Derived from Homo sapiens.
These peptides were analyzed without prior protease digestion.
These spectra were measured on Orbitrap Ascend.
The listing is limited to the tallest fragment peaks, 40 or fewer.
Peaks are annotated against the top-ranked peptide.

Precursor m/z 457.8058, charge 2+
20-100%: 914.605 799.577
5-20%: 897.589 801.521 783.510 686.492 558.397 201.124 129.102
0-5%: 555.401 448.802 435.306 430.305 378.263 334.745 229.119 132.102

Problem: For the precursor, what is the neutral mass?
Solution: The calculation (m/z − 1.00728) × 2 returns 913.597 Da.

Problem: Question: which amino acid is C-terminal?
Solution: Leucine or isoleucine, L/I.

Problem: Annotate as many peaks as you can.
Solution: y1 (132.102); y4 (430.305); y5 (558.397); y6 (686.492); y7 (799.577); b2 (229.119); b7 (783.510); a2 (201.124); precursor-H2O 2+ (448.802); precursor (914.605)

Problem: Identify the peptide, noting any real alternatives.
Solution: DLKKKGLI - good, 95%

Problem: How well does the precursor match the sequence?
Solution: Referenced to the computed m/z of 457.8053, the error is +1.1 ppm.